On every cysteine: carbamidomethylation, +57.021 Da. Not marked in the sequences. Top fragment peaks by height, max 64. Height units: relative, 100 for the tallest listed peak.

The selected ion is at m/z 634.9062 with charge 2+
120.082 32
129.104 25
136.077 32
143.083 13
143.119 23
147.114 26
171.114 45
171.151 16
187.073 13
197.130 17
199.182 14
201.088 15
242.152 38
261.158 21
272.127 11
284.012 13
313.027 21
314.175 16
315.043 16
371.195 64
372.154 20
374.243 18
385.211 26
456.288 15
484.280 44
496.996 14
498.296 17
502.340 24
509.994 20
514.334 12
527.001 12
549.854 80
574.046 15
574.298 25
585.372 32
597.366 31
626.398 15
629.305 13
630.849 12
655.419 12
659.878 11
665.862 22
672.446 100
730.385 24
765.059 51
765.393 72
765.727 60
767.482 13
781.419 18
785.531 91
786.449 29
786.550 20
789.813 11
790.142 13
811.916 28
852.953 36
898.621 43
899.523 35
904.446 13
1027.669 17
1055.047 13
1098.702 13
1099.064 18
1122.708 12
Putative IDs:
1. VAAEILGIKLNK, probability 99%
Elemental formula: C58H105N15O16
Theoretical neutral mass: 1267.7864 Da
Precursor error: +9.0 ppm
Bonds covered: 10 of 11
Protein: Ras-related protein Rab-28 (RAB28, P51157)
Organism: Homo sapiens
Neutral mass: 1267.798 Da
Fragment matches: 672.446 = y6+; 785.531 = y7+; 549.854 = y10++; 371.195 = b4+; 171.114 = b2+; 484.280 = b5+; 898.621 = y8+; 242.152 = b3+; 585.372 = y11++; 597.366 = b6+; 147.114 = y1+; 385.211 = int. AAEI; 129.104 = y1-H2O+; 502.340 = y4+; 143.119 = a2+; 261.158 = y2+; 374.243 = y3+; 1027.669 = y9+; 314.175 = int. AEI; 456.288 = a5+; 626.398 = p-NH3++; 201.088 = int. AE; 1098.702 = y10+; 143.083 = int. AA; 514.334 = y9++; 655.419 = y6-NH3+; 1122.708 = b11+; 272.127 = int. AAE

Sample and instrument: This one is from Homo sapiens. Cleaved with trypsin. MS2 fragmentation method: HCD.